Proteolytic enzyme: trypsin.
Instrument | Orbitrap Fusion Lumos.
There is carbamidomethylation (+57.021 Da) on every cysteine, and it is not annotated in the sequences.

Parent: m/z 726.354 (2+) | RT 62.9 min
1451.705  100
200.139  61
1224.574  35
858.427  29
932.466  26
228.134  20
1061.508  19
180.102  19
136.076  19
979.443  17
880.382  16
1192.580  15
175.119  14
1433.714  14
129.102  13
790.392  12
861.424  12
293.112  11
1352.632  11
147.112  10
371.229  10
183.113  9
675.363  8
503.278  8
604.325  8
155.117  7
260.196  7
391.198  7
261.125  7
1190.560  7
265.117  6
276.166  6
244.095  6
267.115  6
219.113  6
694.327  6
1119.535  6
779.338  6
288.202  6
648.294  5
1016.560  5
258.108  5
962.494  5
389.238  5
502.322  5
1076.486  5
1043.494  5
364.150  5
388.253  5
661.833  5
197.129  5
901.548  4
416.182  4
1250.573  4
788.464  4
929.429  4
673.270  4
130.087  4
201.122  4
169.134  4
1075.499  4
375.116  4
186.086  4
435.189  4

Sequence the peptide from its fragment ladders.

The 2+ precursor ion, m/z 726.354, has neutral mass 1450.693 Da.

The y series goes from the C-terminus, and its starting value is water plus a proton (19.018):
y1 147.112: +128.094 = K
y2 260.196: +113.084 = L/I
y3 388.253: +128.057 = Q
y4 503.278: +115.025 = D
y5 604.325: +101.047 = T
y6 675.363: +71.038 = A
y7 790.392: +115.029 = D
y8 861.424: +71.032 = A
y9 932.466: +71.042 = A
y10 1061.508: +129.042 = E
y11 1224.574: +163.066 = Y
From the final y ion to the whole peptide (MH+): 227.13 = possibly A + R, or L/I + N, or Q + V (order not shown)

From the N-terminus, the b series, with one proton (1.007) as its origin:
b2 228.134: +227.127 = possibly A + R, or L/I + N, or Q + V (order not shown)
b3 391.198: +163.064 = Y

The steps fix [227.127]YEAADATDQLK, where a mass stands for residues that they leave open. L is written for L/I.

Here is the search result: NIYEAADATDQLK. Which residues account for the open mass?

The gap of 227.127 is NI, calculated 227.127.
Total: 1450.694 Da calculated, 1450.693 Da from the precursor.

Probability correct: 0.99
Fragment matches: precursor (1451.705), a2 (200.139), y11 (1224.574), y9 (932.466), b2 (228.134), y10 (1061.508), Y immonium (136.076), y1-H2O (129.102), y7 (790.392), y8 (861.424), y1 (147.112), y3-NH3 (371.229), y6 (675.363), y4 (503.278), y5 (604.325), y2 (260.196), b3 (391.198), internal-AAD (258.108), y10-H2O (1043.494), internal-YEA (364.150), y3 (388.253), y1-NH3 (130.087), internal-YEAA (435.189)
Looks chimeric with: LM[+15.9949]TECNSVIEIK, charge 2, m/z 726.86; its peaks: b2 (261.125), y3 (389.238), y4 (502.322), y8 (962.494), y10 (1192.580)